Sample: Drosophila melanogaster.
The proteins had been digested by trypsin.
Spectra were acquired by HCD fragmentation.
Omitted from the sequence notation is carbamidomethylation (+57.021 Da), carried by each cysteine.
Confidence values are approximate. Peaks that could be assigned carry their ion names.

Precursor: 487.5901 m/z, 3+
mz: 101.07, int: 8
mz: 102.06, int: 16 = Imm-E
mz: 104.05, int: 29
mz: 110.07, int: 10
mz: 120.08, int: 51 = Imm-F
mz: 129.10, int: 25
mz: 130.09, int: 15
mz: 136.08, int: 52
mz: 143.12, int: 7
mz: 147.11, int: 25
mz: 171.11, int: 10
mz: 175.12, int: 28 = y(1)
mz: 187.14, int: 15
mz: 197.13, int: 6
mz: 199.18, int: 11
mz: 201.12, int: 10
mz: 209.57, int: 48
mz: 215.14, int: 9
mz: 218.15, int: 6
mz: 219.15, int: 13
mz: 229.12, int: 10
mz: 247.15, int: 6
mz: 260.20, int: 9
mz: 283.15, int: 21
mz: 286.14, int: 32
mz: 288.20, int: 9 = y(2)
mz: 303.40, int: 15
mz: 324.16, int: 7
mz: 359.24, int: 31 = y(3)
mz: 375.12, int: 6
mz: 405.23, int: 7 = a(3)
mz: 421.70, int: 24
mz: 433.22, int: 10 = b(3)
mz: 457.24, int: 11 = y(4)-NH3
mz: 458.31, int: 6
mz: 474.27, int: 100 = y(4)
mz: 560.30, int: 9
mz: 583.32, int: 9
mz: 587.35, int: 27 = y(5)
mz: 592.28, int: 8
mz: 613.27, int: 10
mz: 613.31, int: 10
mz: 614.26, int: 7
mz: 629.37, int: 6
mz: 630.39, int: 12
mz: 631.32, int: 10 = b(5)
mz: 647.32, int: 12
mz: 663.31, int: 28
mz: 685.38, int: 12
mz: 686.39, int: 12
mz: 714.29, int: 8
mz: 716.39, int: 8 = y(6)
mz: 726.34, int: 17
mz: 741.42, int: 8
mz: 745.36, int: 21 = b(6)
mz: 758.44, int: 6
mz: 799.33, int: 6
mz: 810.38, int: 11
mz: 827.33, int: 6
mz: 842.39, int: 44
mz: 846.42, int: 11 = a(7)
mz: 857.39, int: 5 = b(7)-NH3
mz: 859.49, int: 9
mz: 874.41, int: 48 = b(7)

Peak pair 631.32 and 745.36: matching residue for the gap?
Measured gap 114.04 versus residue mass 114.04: a match to asparagine (N).

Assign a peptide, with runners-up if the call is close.
FREPTNEIN[+0.9840]ALR, probability 99%